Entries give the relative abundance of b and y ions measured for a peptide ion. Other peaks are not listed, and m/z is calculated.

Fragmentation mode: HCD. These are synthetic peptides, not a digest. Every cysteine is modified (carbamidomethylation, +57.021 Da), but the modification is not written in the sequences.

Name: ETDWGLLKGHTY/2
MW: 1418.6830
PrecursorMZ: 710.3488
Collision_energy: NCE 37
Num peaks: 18
182.081 100 y1
231.098 28 b2
283.129 59 y2
346.124 43 b3
420.188 54 y3
477.209 61 y4
532.204 7 b4
537.790 6 y9++
569.288 7 b10++
589.225 25 b5
595.304 7 y10++
605.304 98 y5
702.309 16 b6
718.388 51 y6
831.472 21 y7
888.494 74 y8
1074.573 17 y9
1189.600 7 y10

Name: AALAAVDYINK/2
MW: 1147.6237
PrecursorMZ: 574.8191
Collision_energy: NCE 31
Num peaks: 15
143.081 32 b2
147.113 27 y1
256.166 98 b3
261.156 47 y2
327.203 33 b4
374.240 21 y3
398.240 14 b5
497.308 4 b6
503.782 4 y9++
537.303 30 y4
652.330 48 y5
751.398 51 y6
822.436 100 y7
893.473 92 y8
1006.557 16 y9

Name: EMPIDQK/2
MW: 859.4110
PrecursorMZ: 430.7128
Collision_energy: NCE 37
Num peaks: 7
147.113 38 y1
261.090 6 b2
275.171 100 y2
300.671 43 y5++
390.198 98 y3
503.282 62 y4
600.335 87 y5

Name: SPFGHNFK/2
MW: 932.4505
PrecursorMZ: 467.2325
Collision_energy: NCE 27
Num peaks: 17
147.113 9 y1
185.092 27 b2
273.145 3 y4++
294.181 6 y2
301.656 1 y5++
332.160 7 b3
375.190 28 y6++
389.182 2 b4
408.224 12 y3
423.716 100 y7++
526.241 3 b5
545.283 12 y4
602.305 57 y5
640.284 4 b6
749.373 77 y6
787.352 6 b7
846.426 5 y7

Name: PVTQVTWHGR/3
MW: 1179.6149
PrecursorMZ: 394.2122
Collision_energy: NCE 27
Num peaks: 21
175.119 11 y1
185.103 17 y3++
197.128 32 b2
232.140 36 y2
278.143 9 y4++
298.176 8 b3
328.667 12 y5++
369.199 77 y3
378.201 12 y6++
426.235 28 b4
442.230 10 y7++
475.248 3 b8++
492.754 58 y8++
525.303 12 b5
542.288 17 y9++
555.279 71 y4
626.351 4 b6
656.326 100 y5
755.395 82 y6
883.453 12 y7
984.501 4 y8

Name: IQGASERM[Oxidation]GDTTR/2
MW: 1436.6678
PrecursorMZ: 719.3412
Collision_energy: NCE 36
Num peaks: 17
175.119 32 y1
242.150 21 b2
276.167 6 y2
299.171 10 b3
370.208 2 b4
377.214 100 y3
426.703 3 y7++
492.241 2 y4
549.263 16 y5
586.283 2 b6
598.770 3 y11++
632.285 13 b12++
696.298 2 y6
742.384 3 b7
889.420 2 b8
1061.468 14 b10
1162.516 2 b11

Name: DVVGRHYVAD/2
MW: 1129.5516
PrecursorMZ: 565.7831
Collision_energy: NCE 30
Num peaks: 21
134.045 4 y1
205.082 16 y2
215.103 26 b2
304.150 5 y3
314.171 3 b3
332.680 15 b6++
409.201 3 y7++
414.212 100 b7++
458.735 24 y8++
463.746 74 b8++
467.214 2 y4
499.264 40 b9++
508.270 10 y9++
527.294 5 b5
604.273 2 y5
664.353 36 b6
760.374 1 y6
817.395 22 y7
827.416 18 b7
916.464 21 y8
926.484 7 b8

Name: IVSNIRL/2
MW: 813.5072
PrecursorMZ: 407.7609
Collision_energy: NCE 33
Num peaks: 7
213.160 8 b2
288.203 2 y2
401.287 2 y3
515.330 5 y4
602.362 100 y5
683.420 3 b6
701.430 30 y6

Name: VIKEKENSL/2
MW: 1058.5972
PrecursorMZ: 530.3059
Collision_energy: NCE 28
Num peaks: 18
132.102 3 y1
213.160 24 b2
219.134 6 y2
333.177 2 y3
341.255 2 b3
421.243 3 b7++
424.230 71 y7++
464.759 10 b8++
470.297 3 b4
480.772 32 y8++
590.314 7 y5
598.392 2 b5
719.357 29 y6
727.435 2 b6
841.478 4 b7
847.452 100 y7
928.510 2 b8
960.536 7 y8

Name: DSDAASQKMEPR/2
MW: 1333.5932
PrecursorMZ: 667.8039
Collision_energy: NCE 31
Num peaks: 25
175.119 8 y1
203.066 10 b2
272.172 100 y2
318.093 34 b3
389.130 33 b4
394.708 2 y6++
401.214 16 y3
438.224 12 y7++
460.167 17 b5
473.742 18 y8++
509.261 38 y9++
532.255 27 y4
547.199 5 b6
566.774 20 y10++
610.290 24 y11++
660.350 26 y5
675.258 2 b7
788.408 19 y6
803.353 2 b8
875.440 60 y7
934.393 7 b9
946.477 35 y8
1017.515 8 y9
1063.436 27 b10
1132.542 7 y10

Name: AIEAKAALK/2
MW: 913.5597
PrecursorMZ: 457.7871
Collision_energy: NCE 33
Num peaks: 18
147.113 21 y1
185.128 33 b2
260.197 6 y2
301.205 3 y6++
314.171 9 b3
331.234 10 y3
365.727 8 y7++
385.208 3 b4
402.271 20 y4
422.269 16 y8++
513.303 3 b5
530.366 11 y5
584.340 18 b6
601.403 37 y6
655.377 8 b7
730.446 100 y7
768.461 2 b8
843.530 3 y8